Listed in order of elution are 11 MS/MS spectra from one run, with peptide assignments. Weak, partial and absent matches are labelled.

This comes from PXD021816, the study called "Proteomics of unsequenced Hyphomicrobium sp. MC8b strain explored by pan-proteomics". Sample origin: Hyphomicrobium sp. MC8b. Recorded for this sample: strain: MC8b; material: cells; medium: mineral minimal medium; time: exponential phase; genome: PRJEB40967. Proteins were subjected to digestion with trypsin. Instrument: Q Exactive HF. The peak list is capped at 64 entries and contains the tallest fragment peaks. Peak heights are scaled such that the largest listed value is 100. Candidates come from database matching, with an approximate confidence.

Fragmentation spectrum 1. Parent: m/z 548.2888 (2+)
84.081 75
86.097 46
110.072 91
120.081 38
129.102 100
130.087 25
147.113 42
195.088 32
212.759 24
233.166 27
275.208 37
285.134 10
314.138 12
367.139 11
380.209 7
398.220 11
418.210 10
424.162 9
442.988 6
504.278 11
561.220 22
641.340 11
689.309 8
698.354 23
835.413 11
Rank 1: IFHGHGGDKK
P(correct): 95%
Could also be: none
Mods: none; Calculated monoisotopic mass: 1094.5621 Da; Bond coverage: 6 of 9; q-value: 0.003
Matched peaks: y1 = 147.113, y2 = 275.208, y5 = 504.278, y6 = 641.340, y7 = 698.354, y8 = 835.413, y8++ = 418.210, b3 = 398.220, y1-H2O = 129.102, y1-NH3 = 130.087, b3-H2O = 380.209, a2 = 233.166, HG internal = 195.088, FH internal = 285.134, HGGD internal = 367.139, immonium K-NH3 = 84.081, immonium L/I = 86.097, immonium H = 110.072, immonium F = 120.081

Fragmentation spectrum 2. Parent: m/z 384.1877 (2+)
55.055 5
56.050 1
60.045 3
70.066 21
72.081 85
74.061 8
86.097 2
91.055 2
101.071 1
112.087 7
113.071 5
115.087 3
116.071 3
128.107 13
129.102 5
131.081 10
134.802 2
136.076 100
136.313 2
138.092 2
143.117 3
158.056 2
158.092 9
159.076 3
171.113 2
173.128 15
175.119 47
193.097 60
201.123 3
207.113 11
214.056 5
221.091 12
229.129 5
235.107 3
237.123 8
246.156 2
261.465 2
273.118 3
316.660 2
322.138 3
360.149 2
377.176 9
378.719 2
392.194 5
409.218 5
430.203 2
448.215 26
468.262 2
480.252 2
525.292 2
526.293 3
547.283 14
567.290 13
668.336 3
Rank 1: GYVASDR
P(correct): 60%
Could also be: none
Matched peaks: y1 = 175.119, y3 = 377.176, y4 = 448.215, y5 = 547.283, b2 = 221.091, y1-NH3 = 158.092, y2-NH3 = 273.118, y3-NH3 = 360.149, y4-H2O = 430.203, a2 = 193.097, AS-CO internal = 131.081, VA-CO internal = 143.117, AS internal = 159.076, VA internal = 171.113, immonium S = 60.045, immonium V = 72.081, immonium R-NH3 = 112.087, immonium Y = 136.076

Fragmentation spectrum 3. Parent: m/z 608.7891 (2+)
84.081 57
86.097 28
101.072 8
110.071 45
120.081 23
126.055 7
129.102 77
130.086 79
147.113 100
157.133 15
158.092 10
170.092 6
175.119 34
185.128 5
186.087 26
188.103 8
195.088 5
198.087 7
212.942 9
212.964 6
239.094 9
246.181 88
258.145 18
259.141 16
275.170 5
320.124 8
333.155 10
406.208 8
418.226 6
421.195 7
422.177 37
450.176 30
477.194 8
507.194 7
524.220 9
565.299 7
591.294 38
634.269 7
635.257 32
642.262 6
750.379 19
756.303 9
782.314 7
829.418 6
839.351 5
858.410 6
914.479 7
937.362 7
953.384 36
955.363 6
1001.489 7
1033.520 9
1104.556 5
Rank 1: QSGGHGQFGDVK
P(correct): 98%
Could also be: none
Mods: none; Calculated monoisotopic mass: 1215.5632 Da; Bond coverage: 7 of 11; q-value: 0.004
Matched peaks: y1 = 147.113, y2 = 246.181, y4 = 418.226, y5 = 565.299, y7 = 750.379, y10 = 1001.489, b6 = 524.220, y1-H2O = 129.102, y1-NH3 = 130.086, b2-H2O = 198.087, b5-NH3 = 450.176, b6-NH3 = 507.194, b7-H2O = 634.269, b7-NH3 = 635.257, b8-NH3 = 782.314, b9-NH3 = 839.351, b10-H2O = 953.384, b10-H2O++ = 477.194, a1 = 101.072, a2 = 188.103, GQ-CO internal = 158.092, GQ internal = 186.087, GH internal = 195.088, FGD internal = 320.124, GQF internal = 333.155, immonium K-NH3 = 84.081, immonium H = 110.071, immonium F = 120.081

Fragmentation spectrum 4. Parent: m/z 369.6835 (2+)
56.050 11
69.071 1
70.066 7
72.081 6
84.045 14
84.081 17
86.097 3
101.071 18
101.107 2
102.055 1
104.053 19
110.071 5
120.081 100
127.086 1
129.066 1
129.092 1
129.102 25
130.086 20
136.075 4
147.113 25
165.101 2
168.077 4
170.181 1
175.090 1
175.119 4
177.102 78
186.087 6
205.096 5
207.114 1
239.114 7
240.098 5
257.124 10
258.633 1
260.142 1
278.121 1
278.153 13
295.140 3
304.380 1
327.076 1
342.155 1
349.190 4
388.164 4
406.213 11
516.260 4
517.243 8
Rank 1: GFQGAMK
P(correct): 90%
Could also be: none
Mods: none; Calculated monoisotopic mass: 737.3530 Da; Bond coverage: 5 of 6; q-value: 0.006
Matched peaks: y1 = 147.113, y2 = 278.153, y3 = 349.190, y4 = 406.213, b2 = 205.096, y1-H2O = 129.102, y1-NH3 = 130.086, y2-H2O = 260.142, y5-NH3 = 517.243, a2 = 177.102, GA internal = 129.066, QG internal = 186.087, QGA internal = 257.124, QGAM internal = 388.164, immonium Q-NH3 = 84.045, immonium K-NH3 = 84.081, immonium Q = 101.071, immonium K = 101.107, immonium M = 104.053, immonium F = 120.081

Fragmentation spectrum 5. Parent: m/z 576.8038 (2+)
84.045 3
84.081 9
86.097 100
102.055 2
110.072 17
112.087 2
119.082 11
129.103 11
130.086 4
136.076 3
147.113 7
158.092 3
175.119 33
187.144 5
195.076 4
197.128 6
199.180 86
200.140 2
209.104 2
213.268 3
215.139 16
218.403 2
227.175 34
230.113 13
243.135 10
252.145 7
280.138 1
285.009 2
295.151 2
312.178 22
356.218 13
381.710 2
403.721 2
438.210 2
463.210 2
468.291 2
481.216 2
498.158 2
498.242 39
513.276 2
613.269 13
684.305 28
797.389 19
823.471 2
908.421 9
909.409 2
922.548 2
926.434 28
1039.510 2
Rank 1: LIEVADAEHR
P(correct): 75%
Could also be: none
Matched peaks: y1 = 175.119, y2 = 312.178, y7 = 797.389, y8 = 926.434, y9 = 1039.510, b2 = 227.175, b3 = 356.218, y1-NH3 = 158.092, y2-NH3 = 295.151, y8-H2O = 908.421, y8-NH3 = 909.409, a2 = 199.180, IE-CO internal = 215.139, IE internal = 243.135, immonium E-H2O = 84.045, immonium L/I = 86.097, immonium E = 102.055, immonium H = 110.072, immonium R-NH3 = 112.087

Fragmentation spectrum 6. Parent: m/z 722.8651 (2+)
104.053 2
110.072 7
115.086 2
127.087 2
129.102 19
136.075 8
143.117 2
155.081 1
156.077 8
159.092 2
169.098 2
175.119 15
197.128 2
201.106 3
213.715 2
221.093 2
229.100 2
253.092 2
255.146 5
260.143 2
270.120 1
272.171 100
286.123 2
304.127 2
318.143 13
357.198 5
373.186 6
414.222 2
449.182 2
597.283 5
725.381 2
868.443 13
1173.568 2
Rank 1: YGPMKPVGLDDPR
P(correct): 45%
Could also be: FGPM[Oxidation]KPVGLDDPR, 5%
Matched peaks (first sequence): y1 = 175.119, y2 = 272.171, y8 = 868.443, b2 = 221.093, b3 = 318.143, b4 = 449.182, b11 = 1173.568, y2-NH3 = 255.146, GP-CO internal = 127.087, GP internal = 155.081, PV internal = 197.128, PM-CO internal = 201.106, PM internal = 229.100, MK internal = 260.143, GPM internal = 286.123, PMK internal = 357.198, PVGLDD internal = 597.283, immonium M = 104.053, immonium Y = 136.075

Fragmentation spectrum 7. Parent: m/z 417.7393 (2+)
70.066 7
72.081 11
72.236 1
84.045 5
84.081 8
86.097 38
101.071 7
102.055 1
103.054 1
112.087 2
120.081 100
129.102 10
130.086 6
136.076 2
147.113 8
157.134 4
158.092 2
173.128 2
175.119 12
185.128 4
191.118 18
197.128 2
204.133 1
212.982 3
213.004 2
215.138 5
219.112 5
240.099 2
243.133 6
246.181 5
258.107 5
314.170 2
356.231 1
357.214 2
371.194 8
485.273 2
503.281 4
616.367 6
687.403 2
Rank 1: FALEQVK
P(correct): 90%
Could also be: none
Mods: none; Calculated monoisotopic mass: 833.4647 Da; Bond coverage: 5 of 6; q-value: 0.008
Matched peaks: y1 = 147.113, y2 = 246.181, y4 = 503.281, y5 = 616.367, y6 = 687.403, b2 = 219.112, y1-H2O = 129.102, y1-NH3 = 130.086, y3-H2O = 356.231, y3-NH3 = 357.214, y4-H2O = 485.273, a2 = 191.118, AL-CO internal = 157.134, AL internal = 185.128, LE-CO internal = 215.138, EQ-H2O internal = 240.099, LE internal = 243.133, EQ internal = 258.107, ALE internal = 314.170, LEQ internal = 371.194, immonium V = 72.081, immonium E-H2O = 84.045, immonium K-NH3 = 84.081, immonium L/I = 86.097, immonium Q = 101.071, immonium E = 102.055, immonium F = 120.081

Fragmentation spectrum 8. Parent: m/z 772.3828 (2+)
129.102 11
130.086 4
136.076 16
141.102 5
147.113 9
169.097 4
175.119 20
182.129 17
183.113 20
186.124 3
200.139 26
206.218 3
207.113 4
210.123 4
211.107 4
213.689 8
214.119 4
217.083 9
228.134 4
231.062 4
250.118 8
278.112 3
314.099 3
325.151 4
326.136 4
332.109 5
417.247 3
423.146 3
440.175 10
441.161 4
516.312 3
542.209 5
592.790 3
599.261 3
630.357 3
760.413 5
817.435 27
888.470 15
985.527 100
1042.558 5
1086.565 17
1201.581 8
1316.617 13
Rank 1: QVDDTPAGGGAGMVLR
P(correct): 99%
Could also be: none
Mods: none; Calculated monoisotopic mass: 1542.7460 Da; Bond coverage: 7 of 15; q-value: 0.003
Matched peaks: y1 = 175.119, y8 = 760.413, y9 = 817.435, y10 = 888.470, y11 = 985.527, y12 = 1086.565, y14 = 1316.617, b2 = 228.134, y13-NH3++ = 592.790, b2-H2O = 210.123, b2-NH3 = 211.107, b3-H2O = 325.151, b3-NH3 = 326.136, b4-H2O = 440.175, b4-NH3 = 441.161, b5-NH3 = 542.209, a2 = 200.139, PA-CO internal = 141.102, PA internal = 169.097, DT internal = 217.083, DD internal = 231.062, DDT-H2O internal = 314.099, DDT internal = 332.109

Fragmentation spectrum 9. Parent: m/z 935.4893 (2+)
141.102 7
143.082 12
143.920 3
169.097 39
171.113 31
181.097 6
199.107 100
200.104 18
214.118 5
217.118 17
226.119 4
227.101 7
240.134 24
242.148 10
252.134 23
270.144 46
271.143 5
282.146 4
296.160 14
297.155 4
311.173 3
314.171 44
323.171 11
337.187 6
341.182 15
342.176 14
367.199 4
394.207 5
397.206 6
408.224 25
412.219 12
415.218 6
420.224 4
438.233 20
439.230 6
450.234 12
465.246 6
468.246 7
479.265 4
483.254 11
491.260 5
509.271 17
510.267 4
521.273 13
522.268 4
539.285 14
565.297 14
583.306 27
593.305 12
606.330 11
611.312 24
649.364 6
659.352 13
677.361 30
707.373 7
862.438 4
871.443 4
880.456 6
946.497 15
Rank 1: unidentified

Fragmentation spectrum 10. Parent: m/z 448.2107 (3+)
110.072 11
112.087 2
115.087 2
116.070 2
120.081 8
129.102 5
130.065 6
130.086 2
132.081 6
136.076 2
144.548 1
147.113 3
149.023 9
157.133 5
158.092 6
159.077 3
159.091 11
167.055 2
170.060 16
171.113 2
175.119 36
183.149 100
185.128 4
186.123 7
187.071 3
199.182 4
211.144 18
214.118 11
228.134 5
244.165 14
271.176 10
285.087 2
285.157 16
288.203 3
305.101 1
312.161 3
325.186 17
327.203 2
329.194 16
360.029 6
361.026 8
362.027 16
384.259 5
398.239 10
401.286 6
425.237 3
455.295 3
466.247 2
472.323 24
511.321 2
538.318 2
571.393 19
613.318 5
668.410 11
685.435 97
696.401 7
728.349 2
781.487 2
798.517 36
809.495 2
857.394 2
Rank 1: WDALEDFHPGR
P(correct): 90%
Could also be: none
Mods: none; Calculated monoisotopic mass: 1341.6102 Da; Bond coverage: 6 of 10; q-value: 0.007
Matched peaks: y1 = 175.119, y3 = 329.194, y4 = 466.247, y5 = 613.318, y6 = 728.349, y7 = 857.394, y1-NH3 = 158.092, y3-NH3 = 312.161, immonium H = 110.072, immonium R-NH3 = 112.087, immonium F = 120.081, immonium W = 159.091

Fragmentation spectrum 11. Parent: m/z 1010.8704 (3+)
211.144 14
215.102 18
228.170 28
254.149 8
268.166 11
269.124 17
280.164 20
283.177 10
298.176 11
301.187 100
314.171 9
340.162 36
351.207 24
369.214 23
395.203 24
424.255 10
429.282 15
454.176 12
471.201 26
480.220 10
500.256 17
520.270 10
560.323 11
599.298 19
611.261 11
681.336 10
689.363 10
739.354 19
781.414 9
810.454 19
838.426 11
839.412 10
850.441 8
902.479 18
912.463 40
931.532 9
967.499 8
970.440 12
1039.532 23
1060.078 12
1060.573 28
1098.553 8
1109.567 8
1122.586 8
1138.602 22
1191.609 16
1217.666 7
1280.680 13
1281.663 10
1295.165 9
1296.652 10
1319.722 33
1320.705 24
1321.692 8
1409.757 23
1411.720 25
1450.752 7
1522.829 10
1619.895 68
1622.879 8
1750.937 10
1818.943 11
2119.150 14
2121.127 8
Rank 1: VDVKPGNAMPLSAMPIGTIVHNVEMKPGK
P(correct): 85%
Could also be: VDVKPGNAMPLASMPIGTIVHNVEMKPGK, 10%
Mods: none; Calculated monoisotopic mass: 3029.5864 Da; Bond coverage: 17 of 28; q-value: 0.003
Matched peaks (first sequence): y3 = 301.187, y4 = 429.282, y5 = 560.323, y6 = 689.363, y8 = 902.479, y9 = 1039.532, y9++ = 520.270, y10 = 1138.602, y13 = 1409.757, y14 = 1522.829, y15 = 1619.895, y15++ = 810.454, y16 = 1750.937, y20 = 2119.150, y20++ = 1060.078, y25++ = 1295.165, b2 = 215.102, b3 = 314.171, b8 = 781.414, b9 = 912.463, b11 = 1122.586, b13 = 1280.680, b14 = 1411.720, y3-H2O = 283.177, b4-H2O = 424.255, b12-H2O = 1191.609, PL internal = 211.144, VK internal = 228.170, PIG internal = 268.166, PGN internal = 269.124, PLS-H2O internal = 280.164, PLS internal = 298.176, PGNA internal = 340.162, PLSA internal = 369.214, PGNAM internal = 471.201, HNVE internal = 480.220, PLSAM internal = 500.256, y20++ 13C = 1060.573